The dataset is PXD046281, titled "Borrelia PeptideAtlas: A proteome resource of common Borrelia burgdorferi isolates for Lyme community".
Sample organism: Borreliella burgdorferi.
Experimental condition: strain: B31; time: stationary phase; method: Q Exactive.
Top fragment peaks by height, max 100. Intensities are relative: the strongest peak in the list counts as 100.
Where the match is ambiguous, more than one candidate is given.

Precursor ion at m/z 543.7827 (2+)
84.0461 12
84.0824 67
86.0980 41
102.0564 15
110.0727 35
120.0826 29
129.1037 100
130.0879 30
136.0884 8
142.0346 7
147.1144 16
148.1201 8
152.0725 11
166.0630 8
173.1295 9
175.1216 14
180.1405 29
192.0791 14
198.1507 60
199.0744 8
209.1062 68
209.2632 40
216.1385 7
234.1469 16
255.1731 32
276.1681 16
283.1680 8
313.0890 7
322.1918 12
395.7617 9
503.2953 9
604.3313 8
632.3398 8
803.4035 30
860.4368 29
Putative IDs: not identified
Precursor neutral mass: 1085.551 Da